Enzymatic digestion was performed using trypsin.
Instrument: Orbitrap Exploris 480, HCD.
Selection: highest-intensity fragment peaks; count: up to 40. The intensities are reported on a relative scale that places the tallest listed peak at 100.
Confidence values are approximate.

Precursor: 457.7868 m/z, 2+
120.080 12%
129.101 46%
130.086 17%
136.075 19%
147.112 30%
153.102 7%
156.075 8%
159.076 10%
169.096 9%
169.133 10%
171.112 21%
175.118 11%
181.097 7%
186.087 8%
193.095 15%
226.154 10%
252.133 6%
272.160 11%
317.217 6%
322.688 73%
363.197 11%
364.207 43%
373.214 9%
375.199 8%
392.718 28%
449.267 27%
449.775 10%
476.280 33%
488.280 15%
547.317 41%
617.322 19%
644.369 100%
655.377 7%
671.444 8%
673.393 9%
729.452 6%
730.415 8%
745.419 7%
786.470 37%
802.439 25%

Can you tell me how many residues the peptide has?
A total of 8 residues.

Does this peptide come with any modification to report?
No modifications to list.

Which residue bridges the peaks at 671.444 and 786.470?
The gap equals 115.026 and corresponds to aspartate (D), which has a residue mass of 115.027.

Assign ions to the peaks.
y1-H2O = 129.10, y1-NH3 = 130.09, y1 = 147.11, y3 = 317.22, precursor-NH3²⁺ = 449.27, b6 = 655.38, y6 = 671.44, y7 = 786.47

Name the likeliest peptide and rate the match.
KDQLLGIK
Posterior probability: 99%
Other candidates: -

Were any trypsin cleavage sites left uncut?
Yes, 1: after K1.